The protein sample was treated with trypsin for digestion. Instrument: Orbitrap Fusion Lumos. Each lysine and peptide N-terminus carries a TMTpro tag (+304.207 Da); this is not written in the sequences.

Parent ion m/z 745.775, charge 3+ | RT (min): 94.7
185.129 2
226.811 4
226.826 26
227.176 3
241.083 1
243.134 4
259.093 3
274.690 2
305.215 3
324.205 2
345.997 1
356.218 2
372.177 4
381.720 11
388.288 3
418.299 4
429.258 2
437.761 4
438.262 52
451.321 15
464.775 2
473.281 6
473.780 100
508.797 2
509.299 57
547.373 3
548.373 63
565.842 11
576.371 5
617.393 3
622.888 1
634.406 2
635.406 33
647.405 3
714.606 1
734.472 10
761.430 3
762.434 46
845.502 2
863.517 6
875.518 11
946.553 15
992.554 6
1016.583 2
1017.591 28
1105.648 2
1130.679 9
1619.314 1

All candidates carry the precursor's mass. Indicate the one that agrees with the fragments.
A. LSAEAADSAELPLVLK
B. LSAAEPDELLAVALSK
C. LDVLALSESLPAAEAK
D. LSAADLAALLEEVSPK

Candidate D, LSAADLAALLEEVSPK.

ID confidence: 99%
Identified fragments:
451.321 y1
548.373 y2
274.690 y2^2
635.406 y3
734.472 y4
863.517 y5
992.554 y6
1105.648 y7
418.299 b1
576.371 b3
647.405 b4
762.434 b5
875.518 b6
946.553 b7
1017.591 b8
1130.679 b9
617.393 y3-H2O
845.502 y5-H2O
185.129 internal-LA
227.176 internal-LL
241.083 internal-EE-H2O
243.134 internal-LE
259.093 internal-EE
356.218 internal-LLE
372.177 internal-LEE
305.215 whole tag